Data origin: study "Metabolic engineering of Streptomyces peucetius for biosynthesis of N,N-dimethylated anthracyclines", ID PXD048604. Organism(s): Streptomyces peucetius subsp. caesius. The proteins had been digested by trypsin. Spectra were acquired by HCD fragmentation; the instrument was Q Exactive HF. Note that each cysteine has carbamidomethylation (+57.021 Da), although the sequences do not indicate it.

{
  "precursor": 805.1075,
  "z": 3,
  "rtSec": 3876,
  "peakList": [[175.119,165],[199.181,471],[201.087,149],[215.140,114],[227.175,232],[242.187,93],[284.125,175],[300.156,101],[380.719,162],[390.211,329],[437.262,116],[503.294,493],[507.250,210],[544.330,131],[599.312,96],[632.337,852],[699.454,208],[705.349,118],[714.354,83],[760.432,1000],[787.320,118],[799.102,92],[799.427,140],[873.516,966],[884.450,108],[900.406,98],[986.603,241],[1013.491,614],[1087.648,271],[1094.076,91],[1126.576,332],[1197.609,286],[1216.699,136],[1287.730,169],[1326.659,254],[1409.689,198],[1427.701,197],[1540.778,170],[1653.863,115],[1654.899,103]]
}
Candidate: IIEDREQEIAETIIKELGGTR
Probability: 99%
Mods: none
Error: +6.1 ppm
Share of listed intensity explained: 93%
Backbone bonds with an ion: 13 of 20
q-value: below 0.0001
Neutral mass: 2412.301 Da
Explained peaks: y1 (175.12) | a2 (199.18) | internal AE (201.09) | internal TI (215.14) | b2 (227.18) | internal IK (242.19) | internal ELG (300.16) | y7++ (380.72) | y4 (390.21) | y8++ (437.26) | y5 (503.29) | b8++ (507.25) | y10++ (544.33) | b10++ (599.31) | y6 (632.34) | b12-H2O++ (705.35) | b12++ (714.35) | y7 (760.43) | p-H2O+++ (799.10) | p-NH3+++ (799.43) | y8 (873.52) | b7 (884.45) | y9 (986.60) | b8 (1013.49) | y10 (1087.65) | y19++ (1094.08) | b9 (1126.58) | b10 (1197.61) | y11 (1216.70) | y12 (1287.73) | b11 (1326.66) | b12-H2O (1409.69) | b12 (1427.70) | b13 (1540.78) | b14 (1653.86)